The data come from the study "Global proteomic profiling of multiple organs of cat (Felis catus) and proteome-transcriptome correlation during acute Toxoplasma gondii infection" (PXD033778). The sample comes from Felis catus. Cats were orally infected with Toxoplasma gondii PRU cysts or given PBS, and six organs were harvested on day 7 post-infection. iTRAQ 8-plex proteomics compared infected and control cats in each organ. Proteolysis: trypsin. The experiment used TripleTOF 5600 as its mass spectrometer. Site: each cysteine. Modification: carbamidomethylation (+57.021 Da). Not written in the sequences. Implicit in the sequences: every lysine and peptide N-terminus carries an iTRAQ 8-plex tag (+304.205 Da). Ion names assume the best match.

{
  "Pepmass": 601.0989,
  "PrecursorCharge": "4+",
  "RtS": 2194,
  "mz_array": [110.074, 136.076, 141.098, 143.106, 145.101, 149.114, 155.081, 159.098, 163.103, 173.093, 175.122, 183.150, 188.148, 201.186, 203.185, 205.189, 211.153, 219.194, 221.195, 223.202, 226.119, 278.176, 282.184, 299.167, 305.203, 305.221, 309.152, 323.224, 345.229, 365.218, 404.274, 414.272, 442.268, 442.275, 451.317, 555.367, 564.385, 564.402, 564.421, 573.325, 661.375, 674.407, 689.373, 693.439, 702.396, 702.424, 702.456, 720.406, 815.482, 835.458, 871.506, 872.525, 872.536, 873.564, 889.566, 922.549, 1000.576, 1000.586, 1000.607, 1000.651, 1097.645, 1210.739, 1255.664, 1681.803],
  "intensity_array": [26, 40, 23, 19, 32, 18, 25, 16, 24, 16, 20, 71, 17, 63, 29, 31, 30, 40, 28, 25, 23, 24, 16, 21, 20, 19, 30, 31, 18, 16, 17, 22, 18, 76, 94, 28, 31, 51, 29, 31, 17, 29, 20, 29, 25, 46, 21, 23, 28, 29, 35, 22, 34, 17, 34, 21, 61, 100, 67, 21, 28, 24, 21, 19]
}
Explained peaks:
y1 +K	451.317
y2 +I	564.402
y3 +E	693.439
y6 +GAT	922.549
b1 +H	442.275
b2 2+ +L	278.176
b3 +F	702.424
b5 +LG	872.525
b6 +Q	1000.586
b7 +P	1097.645
b8 +I	1210.739
a1	414.272
int PGA	226.119
imm. H	110.074
Possible sequences: {"HLFLGQPIATPGATEIK": "90%"}
Formula: C97[13C]14H181N27[15N]2O29
Theoretical neutral mass: 2400.3990 Da
Precursor mass error: -13.5 ppm
Residues the ladder does not order: L4-G5, A9-P11, G12-T14